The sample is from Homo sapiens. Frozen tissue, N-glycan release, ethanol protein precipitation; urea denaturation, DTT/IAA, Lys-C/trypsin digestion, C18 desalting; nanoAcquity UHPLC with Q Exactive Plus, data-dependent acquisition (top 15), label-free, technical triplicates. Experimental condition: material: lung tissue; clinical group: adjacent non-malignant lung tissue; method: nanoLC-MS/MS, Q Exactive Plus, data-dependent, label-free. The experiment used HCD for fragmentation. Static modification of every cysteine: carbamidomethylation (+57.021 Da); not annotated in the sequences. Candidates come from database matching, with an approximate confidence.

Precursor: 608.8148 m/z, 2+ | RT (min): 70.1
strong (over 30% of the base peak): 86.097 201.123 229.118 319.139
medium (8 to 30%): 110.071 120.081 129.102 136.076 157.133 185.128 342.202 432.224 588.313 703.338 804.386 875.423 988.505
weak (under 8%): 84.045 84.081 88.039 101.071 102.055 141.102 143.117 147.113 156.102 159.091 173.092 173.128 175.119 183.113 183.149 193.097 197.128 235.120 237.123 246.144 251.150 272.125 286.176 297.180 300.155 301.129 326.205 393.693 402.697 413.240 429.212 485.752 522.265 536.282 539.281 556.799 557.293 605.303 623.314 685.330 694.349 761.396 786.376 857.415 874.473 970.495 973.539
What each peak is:
y2 319.139
y3 432.224
y5 588.313
y6 703.338
y7 804.386
y7²⁺ 402.697
y8 875.423
y9 988.505
b2 229.118
b3 342.202
b4 413.240
y2-H2O 301.129
y7-H2O 786.376
y7-H2O²⁺ 393.693
y8-H2O 857.415
y8-H2O²⁺ 429.212
y9-H2O 970.495
y9-H2O²⁺ 485.752
a1 88.039
a2 201.123
LA-CO internal 157.133
AT internal 173.092
LA internal 185.128
IH internal 251.150
N(+0.98)GV internal 272.125
LAT internal 286.176
immonium L/I 86.097
immonium H 110.071
immonium Y 136.076
Matches:
#1 DILATN(+0.98)GVIHY (99%)
Modified residues: deamidation on N6 | Chemical formula: C55H85N13O18 | Theoretical neutral mass: 1215.6136 Da | Matched intensity: 79% | Precursor neutral mass: 1215.615 Da